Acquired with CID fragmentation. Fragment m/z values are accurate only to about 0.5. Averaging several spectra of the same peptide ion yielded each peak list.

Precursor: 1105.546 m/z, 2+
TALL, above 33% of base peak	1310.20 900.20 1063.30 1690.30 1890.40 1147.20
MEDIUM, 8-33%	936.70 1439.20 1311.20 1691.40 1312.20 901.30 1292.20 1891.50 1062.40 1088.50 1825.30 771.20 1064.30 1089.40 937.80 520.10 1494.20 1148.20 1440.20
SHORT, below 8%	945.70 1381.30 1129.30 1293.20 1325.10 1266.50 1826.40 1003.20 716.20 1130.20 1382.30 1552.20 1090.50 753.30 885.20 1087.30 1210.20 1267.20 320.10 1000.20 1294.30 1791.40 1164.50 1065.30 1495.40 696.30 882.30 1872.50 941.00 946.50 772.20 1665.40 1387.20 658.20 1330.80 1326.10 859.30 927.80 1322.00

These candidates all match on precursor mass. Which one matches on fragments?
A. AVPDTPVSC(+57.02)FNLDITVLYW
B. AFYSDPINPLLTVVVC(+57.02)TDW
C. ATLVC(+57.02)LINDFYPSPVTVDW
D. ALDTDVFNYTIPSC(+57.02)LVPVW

C fits best. b and y ions matched: 1 for A, 1 for B, 16 for C and 0 for D.

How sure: 99%
Fragment assignments: {"y2": 320.10, "y4": 520.10, "b6": 658.20, "y6": 716.20, "b7-H2O": 753.30, "b7": 771.20, "b7 M+1": 772.20, "y8-H2O": 882.30, "b8": 885.20, "y8": 900.20, "y8 M+1": 901.30, "b9": 1000.20, "y9": 1063.30, "y9 M+1": 1064.30, "b10-H2O": 1129.30, "b10": 1147.20, "b10 M+1": 1148.20, "y10": 1210.20, "b11": 1310.20, "b11 M+1": 1311.20, "y12": 1439.20, "y12 M+1": 1440.20}